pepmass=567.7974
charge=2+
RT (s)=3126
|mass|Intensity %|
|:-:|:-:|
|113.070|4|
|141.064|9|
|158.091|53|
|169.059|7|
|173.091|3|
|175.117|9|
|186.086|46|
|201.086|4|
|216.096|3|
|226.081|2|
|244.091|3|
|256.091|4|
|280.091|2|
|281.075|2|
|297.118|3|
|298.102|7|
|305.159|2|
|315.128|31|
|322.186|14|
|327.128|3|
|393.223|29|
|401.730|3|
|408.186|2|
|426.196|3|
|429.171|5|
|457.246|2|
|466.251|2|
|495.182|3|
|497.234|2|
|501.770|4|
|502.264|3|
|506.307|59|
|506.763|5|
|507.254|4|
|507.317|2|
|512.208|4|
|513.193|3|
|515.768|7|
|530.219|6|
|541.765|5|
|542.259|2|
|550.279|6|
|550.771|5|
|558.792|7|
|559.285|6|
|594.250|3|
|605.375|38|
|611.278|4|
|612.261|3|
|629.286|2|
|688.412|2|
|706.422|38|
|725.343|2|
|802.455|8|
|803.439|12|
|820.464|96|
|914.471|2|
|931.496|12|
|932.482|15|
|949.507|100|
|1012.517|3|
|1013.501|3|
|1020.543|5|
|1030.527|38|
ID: NAENTVLAFR 99%
Modifications: none
Molecular formula: C49H79N15O16
Precursor error: -2.4 ppm
Matched intensity: 84%
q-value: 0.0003
Observed mass: 1133.580 Da
Stretches of unproven order: none
Identified fragments:
ion	m/z
a2	158.091
b2-NH3	169.059
int. AE-CO	173.091
y1	175.117
b2	186.086
int. AE	201.086
int. NT	216.096
int. EN-H2O	226.081
int. EN	244.091
b3-H2O	297.118
b3-NH3	298.102
y2-NH3	305.159
b3	315.128
y2	322.186
y3	393.223
y7-H2O 2+	401.730
b4	429.171
y8-H2O 2+	466.251
y9-H2O 2+	501.770
y9-NH3 2+	502.264
y4	506.307
b5-H2O	512.208
b5-NH3	513.193
b5	530.219
p-H2O 2+	558.792
p-NH3 2+	559.285
y5	605.375
b6-H2O	611.278
b6-NH3	612.261
b6	629.286
y6-H2O	688.412
y6	706.422
b7-NH3	725.343
y7-H2O	802.455
y7-NH3	803.439
y7	820.464
y8-H2O	931.496
y8-NH3	932.482
y8	949.507
y9	1020.543

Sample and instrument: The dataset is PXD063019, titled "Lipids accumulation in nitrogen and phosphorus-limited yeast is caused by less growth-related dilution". Species listed for the study: Yarrowia lipolytica and Rhodotorula toruloides. Proteins were cut into peptides with trypsin. Fragmentation by HCD.